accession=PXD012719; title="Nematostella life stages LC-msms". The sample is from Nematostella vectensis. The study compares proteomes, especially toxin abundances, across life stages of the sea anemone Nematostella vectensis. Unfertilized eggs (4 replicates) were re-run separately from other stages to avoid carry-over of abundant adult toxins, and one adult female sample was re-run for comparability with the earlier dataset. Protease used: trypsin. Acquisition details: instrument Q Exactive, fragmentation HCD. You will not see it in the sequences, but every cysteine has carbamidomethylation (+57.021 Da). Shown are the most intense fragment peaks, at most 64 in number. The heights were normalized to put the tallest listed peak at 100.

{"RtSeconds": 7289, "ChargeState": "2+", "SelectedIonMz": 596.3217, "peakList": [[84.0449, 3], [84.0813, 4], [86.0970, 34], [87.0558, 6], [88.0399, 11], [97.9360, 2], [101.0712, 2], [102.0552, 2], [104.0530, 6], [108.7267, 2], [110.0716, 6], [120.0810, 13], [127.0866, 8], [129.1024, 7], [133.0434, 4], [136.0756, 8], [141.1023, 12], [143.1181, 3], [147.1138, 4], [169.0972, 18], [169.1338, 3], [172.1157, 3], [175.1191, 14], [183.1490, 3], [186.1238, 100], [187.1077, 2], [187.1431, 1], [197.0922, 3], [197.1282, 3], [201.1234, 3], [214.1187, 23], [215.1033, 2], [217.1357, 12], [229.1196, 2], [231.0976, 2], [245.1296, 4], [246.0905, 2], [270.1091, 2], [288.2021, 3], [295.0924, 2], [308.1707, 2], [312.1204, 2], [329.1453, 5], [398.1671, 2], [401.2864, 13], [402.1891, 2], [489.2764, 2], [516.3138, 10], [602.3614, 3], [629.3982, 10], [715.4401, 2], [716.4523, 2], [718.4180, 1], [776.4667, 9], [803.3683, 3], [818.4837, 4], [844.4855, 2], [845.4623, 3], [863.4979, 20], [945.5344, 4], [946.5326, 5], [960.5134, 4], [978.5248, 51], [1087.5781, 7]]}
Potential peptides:
#1 NVDSFLDLIR - high, 99%
Modifications: none
Formula: C53H86N14O17
Calculated monoisotopic mass: 1190.6295 Da
Protein's organism: Nematostella vectensis
Precursor neutral mass: 1190.629 Da
Order not shown by the fragments: N1-V2
Marked peaks: L/I immonium 86.0970 | a(1) 87.0558 | D immonium 88.0399 | F immonium 120.0810 | y(1) 175.1191 | a(2) 186.1238 | VD-CO internal 187.1077 | b(2)-NH3 197.0922 | LD-CO internal 201.1234 | b(2) 214.1187 | VD internal 215.1033 | LD internal 229.1196 | y(2) 288.2021 | b(3)-NH3 312.1204 | b(3) 329.1453 | b(4)-H2O 398.1671 | y(3) 401.2864 | y(4) 516.3138 | y(5) 629.3982 | y(6) 776.4667 | y(7) 863.4979 | y(8)-H2O 960.5134 | y(8) 978.5248